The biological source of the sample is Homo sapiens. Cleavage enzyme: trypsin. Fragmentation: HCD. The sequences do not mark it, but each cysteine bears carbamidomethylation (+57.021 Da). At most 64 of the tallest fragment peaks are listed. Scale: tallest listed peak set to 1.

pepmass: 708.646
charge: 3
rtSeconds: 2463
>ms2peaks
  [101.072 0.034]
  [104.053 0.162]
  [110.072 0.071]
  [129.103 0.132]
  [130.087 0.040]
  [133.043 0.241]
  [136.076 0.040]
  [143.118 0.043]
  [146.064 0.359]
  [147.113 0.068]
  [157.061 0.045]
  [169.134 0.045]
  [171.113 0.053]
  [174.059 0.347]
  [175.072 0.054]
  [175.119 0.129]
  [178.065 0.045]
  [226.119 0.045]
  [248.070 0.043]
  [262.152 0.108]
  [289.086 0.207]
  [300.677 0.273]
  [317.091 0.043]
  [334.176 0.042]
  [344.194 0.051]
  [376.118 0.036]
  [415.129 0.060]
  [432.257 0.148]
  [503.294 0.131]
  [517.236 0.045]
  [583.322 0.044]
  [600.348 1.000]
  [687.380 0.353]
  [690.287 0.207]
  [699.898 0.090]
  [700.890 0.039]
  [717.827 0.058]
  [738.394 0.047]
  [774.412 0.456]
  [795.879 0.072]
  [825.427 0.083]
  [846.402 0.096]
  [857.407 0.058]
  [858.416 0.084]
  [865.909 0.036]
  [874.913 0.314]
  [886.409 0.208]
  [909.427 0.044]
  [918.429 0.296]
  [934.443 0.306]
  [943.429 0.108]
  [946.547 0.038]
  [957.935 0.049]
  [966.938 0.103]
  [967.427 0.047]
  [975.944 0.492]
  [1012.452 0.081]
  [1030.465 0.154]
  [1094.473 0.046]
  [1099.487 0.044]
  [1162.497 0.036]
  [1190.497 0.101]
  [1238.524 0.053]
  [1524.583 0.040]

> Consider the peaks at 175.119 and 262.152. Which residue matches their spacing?
For a gap of 87.033, the match is serine (S), with residue mass 87.032.

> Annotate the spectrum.
175.119: y1 +R, 262.152: y2 +S, 432.257: y4 +GL, 503.294: y5 +A, 600.348: y6 +P, 300.677: y6++, 687.380: y7 +S, 344.194: y7++, 774.412: y8 +S, 934.443: y9 +C, 1094.473: y10 +C, 1238.524: y12 +GS, 717.827: y14++ +PV, 795.879: y15++ +R, 846.402: y16++ +T, 874.913: y17++ +G, 918.429: y18++ +S, 975.944: y19++ +D, 174.059: b1 +(+42.01)-M, 289.086: b2 +D, 376.118: b3 +S, 690.287: b6 +GTR, 886.409: b8 +PV, 943.429: b9 +G, 1030.465: b10 +S, 1190.497: b11 +C, 1524.583: b14 +CSS, 583.322: y6-NH3, 865.909: y17-H2O++, 909.427: y18-H2O++, 966.938: y19-H2O++, 967.427: y19-NH3++, 415.129: b4-H2O, 1012.452: b10-H2O, 146.064: a1, 858.416: a8, 1162.497: a11, 143.118: internal-GL-CO, 157.061: internal-SS-H2O, 171.113: internal-GL, 175.072: internal-SS, 226.119: internal-PAG, 248.070: internal-SC, 104.053: immonium M, 133.043: immonium C(cam)

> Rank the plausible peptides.
(+42.01)-MDSGTRPVGSCCSSPAGLSR
Chance of being right: 99%

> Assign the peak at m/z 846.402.
For m/z 846.402, the assignment is y16++: the last 16 residues (TRPVGSCCSSPAGLSR), charge 2+.

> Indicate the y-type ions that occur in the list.
y1, y2, y4, y5, y6, y7, y8, y9, y10, y12, y14, y15, y16, y17, y18 and y19.

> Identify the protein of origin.
GTP-binding protein Rit1 (RIT1, Q92963), residues 1 to 20.